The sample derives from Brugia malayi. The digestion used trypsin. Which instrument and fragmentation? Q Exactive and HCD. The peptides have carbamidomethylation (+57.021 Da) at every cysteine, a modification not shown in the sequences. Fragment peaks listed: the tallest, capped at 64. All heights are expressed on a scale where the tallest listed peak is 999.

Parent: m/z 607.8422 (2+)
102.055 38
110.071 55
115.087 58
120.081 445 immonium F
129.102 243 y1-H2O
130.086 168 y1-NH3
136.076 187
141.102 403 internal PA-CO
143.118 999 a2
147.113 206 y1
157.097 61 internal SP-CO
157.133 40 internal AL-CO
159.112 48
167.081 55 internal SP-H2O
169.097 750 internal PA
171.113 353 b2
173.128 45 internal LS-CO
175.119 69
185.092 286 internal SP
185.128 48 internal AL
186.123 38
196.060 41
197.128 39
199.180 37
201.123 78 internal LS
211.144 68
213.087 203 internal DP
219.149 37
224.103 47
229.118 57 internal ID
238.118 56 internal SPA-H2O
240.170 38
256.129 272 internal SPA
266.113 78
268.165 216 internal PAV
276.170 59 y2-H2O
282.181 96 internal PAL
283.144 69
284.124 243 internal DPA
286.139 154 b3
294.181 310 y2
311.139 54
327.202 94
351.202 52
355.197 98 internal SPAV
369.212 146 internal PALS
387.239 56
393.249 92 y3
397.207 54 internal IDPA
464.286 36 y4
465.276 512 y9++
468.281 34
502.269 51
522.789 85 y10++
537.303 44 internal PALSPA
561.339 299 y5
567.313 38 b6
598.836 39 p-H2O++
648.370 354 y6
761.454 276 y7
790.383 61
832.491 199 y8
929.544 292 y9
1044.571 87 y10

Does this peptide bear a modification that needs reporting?
No, there is none to report.

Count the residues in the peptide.
The peptide has 12 residues.

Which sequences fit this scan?
GIDPALSPAVFK [high, 99%]

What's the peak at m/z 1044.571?
m/z 1044.571 represents y10, namely the last 10 residues (DPALSPAVFK), charge 1+.

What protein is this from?
Nuclear pore protein (bma-npp-13, A0A0K0JN01), residues 404 to 415.

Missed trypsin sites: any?
Missed cleavages: none.

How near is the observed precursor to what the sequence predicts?
Calculation gives m/z 607.8426, hence an error of -0.7 ppm.